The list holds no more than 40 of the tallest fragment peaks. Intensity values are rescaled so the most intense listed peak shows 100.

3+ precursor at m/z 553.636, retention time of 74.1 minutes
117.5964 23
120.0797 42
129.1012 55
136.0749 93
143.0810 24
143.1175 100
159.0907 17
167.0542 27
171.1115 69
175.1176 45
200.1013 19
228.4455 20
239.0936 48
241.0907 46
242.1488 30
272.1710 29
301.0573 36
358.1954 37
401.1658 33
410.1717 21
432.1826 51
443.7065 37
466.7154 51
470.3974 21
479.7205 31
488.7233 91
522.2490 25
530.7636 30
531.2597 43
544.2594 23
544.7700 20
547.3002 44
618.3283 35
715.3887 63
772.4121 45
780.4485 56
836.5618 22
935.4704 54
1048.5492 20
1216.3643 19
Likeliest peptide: GLAAAQVLYGPAFQPR
Certainty: very high
PTMs: none | Elemental formula: C77H119N21O20 | Matched intensity: 47% | Bonds covered: 10 of 15 | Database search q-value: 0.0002 | From protein: Nucleotidyl transferase AbiEii/AbiGii toxin family protein (NITMOv2_4336, A0A0K2GJ99) | Protein's organism: Nitrospira moscoviensis | Observed mass: 1657.886 Da
Annotated peaks: [(120.0797, "imm(F)"), (136.0749, "imm(Y)"), (143.0810, "internal AA"), (143.1175, "a(2)"), (171.1115, "b(2)"), (175.1176, "y(1)"), (200.1013, "internal AQ"), (242.1488, "b(3)"), (272.1710, "y(2)"), (358.1954, "y(6)^2+"), (547.3002, "y(4)"), (618.3283, "y(5)"), (715.3887, "y(6)"), (772.4121, "y(7)"), (935.4704, "y(8)"), (1048.5492, "y(9)")]

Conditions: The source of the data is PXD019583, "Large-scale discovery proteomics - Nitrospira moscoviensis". The biological source of the sample is Nitrospira moscoviensis. The sample: run type: fraction series; strain: M-1; genome: NZ_CP011801.1; material: cells; medium: NOB mineral salts medium with nitrite; setting: membrane bioreactor, steady state; extract: soluble protein fraction, high pH reversed-phase fractionated; fraction: high pH fraction 7. Proteolysis: trypsin. Run on Q Exactive.